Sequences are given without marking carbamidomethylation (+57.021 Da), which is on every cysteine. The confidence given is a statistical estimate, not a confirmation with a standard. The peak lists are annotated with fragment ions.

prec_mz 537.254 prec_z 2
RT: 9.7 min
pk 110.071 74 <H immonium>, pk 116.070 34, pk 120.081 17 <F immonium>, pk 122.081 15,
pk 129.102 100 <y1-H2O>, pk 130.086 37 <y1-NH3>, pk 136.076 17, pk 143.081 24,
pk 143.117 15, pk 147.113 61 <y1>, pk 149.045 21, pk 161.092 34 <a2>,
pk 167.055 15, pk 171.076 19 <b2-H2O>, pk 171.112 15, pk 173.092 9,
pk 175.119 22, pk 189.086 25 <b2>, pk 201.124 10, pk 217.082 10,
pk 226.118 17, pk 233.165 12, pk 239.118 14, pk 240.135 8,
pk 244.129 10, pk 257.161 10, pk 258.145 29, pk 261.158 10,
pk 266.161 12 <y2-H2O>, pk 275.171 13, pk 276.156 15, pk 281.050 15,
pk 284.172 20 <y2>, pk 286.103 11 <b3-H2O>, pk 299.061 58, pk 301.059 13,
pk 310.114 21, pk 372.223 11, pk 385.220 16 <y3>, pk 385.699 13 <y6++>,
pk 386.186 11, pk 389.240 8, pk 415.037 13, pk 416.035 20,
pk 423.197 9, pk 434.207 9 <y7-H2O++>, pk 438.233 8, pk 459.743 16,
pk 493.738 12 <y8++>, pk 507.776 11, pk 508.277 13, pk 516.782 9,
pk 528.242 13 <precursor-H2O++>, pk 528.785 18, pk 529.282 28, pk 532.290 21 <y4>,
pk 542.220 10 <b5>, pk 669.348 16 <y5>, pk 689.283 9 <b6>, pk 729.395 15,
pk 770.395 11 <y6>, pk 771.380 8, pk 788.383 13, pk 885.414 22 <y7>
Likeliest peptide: STDTHFTHK
Estimated probability: 0.99
Competing matches: nothing close
Modifications: none | Calculated monoisotopic mass: 1072.4938 Da | Intensity explained: 46% | Bond coverage: 8 of 8 | Precursor neutral mass: 1072.493 Da | Cleavage: one end was not made by the enzyme | Order not fixed by the main ion series: none

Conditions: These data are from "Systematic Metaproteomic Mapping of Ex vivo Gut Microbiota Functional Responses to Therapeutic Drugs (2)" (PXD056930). Sample details: organism: human gut metagenome; material: feces (ex vivo cultured gut microbiota). Digestion of the proteins employed trypsin. Acquired on Orbitrap Exploris 480 with HCD.